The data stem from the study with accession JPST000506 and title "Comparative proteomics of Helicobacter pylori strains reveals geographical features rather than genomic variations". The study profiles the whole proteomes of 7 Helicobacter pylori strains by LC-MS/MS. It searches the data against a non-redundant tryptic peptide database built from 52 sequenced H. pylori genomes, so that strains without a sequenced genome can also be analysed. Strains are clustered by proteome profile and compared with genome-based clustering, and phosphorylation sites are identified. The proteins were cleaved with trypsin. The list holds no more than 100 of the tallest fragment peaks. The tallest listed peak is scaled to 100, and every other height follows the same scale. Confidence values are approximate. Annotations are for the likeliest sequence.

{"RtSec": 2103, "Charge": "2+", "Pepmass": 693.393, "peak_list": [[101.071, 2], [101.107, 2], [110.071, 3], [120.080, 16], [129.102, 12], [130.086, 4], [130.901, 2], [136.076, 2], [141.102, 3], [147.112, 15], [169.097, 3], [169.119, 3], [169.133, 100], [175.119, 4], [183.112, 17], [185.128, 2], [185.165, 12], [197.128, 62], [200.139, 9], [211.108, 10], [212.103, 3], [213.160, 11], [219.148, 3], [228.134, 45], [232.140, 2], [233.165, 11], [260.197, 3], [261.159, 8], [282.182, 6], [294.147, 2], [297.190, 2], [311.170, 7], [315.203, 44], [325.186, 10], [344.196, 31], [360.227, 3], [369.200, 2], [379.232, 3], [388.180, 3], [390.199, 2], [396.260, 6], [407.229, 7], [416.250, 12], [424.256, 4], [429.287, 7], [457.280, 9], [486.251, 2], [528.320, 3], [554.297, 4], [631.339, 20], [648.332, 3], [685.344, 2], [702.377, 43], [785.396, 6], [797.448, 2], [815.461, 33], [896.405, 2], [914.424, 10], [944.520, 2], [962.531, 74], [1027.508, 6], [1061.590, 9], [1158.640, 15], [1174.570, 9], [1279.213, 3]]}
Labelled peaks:
* 169.133 = internal-PV-CO
* 962.531 = y9
* 197.128 = internal-PV
* 228.134 = b2
* 315.203 = y3
* 702.377 = y7
* 815.461 = y8
* 344.196 = internal-PVF
* 631.339 = y6
* 120.080 = immonium F
* 1158.640 = y11
* 147.112 = y1
* 129.102 = y1-H2O
* 416.250 = y4
* 233.165 = internal-FI-CO
* 325.186 = b3
* 211.108 = b2-NH3
* 1061.590 = y10
* 200.139 = a2
* 457.280 = internal-PVFI
* 261.159 = internal-FI
* 407.229 = b4-NH3
* 311.170 = internal-NPV
* 396.260 = a4
* 554.297 = b5-NH3
* 130.086 = y1-NH3
* 424.256 = b4
* 169.097 = internal-PA
* 360.227 = internal-VFI
* 388.180 = internal-ASQT
* 141.102 = internal-PA-CO
* 212.103 = internal-NP
* 528.320 = internal-PVFIA
* 944.520 = y9-H2O
* 101.071 = immonium Q
* 797.448 = y8-H2O
* 297.190 = a3
* 101.107 = immonium K
* 685.344 = y7-NH3
* 185.128 = internal-IA
Leading candidate: LNPVFIASQTPAK
Estimated probability: 0.99
Runners-up: n/a
Molecular formula: C64H104N16O18
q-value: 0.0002